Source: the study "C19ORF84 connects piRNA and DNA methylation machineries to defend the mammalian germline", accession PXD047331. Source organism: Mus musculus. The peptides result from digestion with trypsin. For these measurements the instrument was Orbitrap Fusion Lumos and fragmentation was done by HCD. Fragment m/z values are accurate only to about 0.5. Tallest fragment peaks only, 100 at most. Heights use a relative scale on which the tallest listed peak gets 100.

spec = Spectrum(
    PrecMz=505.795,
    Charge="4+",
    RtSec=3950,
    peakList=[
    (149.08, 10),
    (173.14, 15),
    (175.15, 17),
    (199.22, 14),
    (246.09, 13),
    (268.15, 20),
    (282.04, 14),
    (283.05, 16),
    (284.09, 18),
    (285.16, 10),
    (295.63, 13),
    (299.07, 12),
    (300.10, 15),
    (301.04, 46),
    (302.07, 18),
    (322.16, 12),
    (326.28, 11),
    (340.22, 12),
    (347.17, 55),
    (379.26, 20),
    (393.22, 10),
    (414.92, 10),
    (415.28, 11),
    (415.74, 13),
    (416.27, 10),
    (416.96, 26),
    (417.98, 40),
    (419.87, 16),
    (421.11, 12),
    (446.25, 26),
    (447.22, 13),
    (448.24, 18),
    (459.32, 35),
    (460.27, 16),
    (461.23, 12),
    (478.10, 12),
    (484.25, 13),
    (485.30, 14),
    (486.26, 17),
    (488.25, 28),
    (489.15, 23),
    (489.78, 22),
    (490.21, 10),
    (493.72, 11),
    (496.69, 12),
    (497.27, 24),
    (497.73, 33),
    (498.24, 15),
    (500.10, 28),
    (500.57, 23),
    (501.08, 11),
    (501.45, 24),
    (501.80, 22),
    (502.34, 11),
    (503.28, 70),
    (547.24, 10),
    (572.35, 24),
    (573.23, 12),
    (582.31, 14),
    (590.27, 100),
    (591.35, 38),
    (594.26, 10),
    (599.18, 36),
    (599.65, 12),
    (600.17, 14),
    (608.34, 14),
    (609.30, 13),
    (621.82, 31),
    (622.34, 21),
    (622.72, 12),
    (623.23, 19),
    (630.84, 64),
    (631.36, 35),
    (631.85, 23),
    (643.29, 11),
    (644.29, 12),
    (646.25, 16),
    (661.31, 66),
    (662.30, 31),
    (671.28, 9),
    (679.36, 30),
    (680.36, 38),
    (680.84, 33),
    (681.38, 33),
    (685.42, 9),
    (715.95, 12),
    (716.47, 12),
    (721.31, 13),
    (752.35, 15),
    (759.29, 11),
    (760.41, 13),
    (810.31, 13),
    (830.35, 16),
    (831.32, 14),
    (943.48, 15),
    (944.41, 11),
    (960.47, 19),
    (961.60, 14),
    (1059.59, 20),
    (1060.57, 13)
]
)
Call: TAKPPLAPKPGTTVASGVTAR
Confidence: confident, 99%
Chemical formula: C89H154N26O27; Calculated mass: 2019.1477 Da; Share of listed intensity explained: 36%; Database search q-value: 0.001; Measured neutral mass: 2019.151 Da; Termini: one end was not made by the enzyme
Peak identities:
ion	m/z
y6	590.27
y5	503.28
y7	661.31
b13^2	630.84
y3	347.17
b3	301.04
y6 isotope	591.35
b14^2	680.36
b13-H2O^2	621.82
y7 isotope	662.30
b7	679.36
y4	446.25
b3-NH3	284.09
y1	175.15
y5-NH3	486.26
b2	173.14
b6	608.34
y2	246.09
y8	760.41
b7^2	340.22
y7-NH3	644.29
b15^2	715.95
y7-H2O	643.29